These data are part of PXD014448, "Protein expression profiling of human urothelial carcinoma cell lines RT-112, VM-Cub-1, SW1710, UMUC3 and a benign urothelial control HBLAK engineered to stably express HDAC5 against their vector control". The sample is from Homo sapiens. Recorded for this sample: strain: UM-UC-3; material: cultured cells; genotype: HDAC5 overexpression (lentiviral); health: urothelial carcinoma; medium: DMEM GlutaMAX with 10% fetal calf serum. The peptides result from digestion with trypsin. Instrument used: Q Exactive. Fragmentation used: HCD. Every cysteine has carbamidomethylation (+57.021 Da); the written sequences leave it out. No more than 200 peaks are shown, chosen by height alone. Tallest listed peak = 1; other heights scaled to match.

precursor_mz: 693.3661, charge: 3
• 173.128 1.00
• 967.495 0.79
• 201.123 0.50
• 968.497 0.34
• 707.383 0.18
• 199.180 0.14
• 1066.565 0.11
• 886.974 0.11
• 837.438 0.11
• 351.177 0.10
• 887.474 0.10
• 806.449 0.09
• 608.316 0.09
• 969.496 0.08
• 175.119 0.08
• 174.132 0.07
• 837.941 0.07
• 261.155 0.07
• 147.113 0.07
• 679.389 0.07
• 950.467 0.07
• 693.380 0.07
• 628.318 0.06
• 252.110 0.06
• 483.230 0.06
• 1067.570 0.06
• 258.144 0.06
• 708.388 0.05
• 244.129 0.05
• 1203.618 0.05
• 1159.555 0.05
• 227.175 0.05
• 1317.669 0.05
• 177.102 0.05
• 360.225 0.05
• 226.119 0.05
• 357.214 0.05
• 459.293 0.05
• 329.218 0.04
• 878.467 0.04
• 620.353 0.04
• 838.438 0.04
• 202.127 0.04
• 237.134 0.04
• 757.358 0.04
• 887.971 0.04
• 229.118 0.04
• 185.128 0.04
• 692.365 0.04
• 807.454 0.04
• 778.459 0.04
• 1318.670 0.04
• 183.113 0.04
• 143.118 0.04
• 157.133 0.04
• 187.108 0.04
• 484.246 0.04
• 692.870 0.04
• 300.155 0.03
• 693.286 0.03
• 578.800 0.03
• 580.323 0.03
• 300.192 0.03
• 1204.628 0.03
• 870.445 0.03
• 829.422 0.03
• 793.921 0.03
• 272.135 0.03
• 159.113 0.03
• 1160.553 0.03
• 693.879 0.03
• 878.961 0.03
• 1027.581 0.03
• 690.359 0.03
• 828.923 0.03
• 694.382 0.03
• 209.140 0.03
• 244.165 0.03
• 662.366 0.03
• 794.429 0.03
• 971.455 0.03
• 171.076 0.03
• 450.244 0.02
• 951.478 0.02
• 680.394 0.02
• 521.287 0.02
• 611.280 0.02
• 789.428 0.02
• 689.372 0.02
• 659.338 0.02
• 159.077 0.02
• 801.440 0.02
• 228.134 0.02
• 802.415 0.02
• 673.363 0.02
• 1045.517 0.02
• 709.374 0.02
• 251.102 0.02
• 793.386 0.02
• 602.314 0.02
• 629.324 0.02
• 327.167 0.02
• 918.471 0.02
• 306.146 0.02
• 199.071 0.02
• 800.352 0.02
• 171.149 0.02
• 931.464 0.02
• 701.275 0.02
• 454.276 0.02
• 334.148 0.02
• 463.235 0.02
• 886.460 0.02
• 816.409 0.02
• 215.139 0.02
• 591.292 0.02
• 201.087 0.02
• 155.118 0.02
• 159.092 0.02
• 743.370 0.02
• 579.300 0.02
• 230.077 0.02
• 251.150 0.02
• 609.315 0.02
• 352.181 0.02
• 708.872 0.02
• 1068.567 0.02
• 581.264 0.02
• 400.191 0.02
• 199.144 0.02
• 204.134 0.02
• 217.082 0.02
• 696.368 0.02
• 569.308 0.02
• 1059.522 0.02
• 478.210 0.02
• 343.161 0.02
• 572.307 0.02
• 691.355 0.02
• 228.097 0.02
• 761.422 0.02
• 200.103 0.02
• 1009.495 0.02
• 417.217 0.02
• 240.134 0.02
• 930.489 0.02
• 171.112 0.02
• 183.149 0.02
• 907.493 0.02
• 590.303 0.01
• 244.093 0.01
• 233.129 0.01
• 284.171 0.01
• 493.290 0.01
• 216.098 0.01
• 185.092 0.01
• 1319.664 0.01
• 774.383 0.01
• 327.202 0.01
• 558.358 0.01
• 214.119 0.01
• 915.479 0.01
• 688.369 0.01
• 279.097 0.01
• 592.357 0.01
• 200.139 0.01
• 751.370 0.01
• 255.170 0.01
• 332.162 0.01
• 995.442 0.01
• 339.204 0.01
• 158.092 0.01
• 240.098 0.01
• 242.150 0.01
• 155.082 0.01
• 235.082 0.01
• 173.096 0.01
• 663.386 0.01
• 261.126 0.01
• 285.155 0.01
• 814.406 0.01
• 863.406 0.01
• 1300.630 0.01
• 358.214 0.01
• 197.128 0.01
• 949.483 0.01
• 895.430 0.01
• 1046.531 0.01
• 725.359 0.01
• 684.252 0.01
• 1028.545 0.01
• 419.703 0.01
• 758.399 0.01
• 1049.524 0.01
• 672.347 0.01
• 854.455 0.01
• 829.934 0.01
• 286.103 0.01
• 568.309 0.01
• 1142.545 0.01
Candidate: SAVADKHELLSLASSN[+0.9840]HLGK - doubtful, 30% / something else - leaning, 70%
What each peak is:
y1 147.113
y2 204.134
y3(2+) 159.113
y4 454.276
y5 569.308
y5(2+) 285.155
y7 743.370
y8 814.406
b2 159.077
b3 258.144
b6 572.307
b8(2+) 419.703
y2-NH3 187.108
y3-NH3 300.192
y7-H2O 725.359
b3-H2O 240.134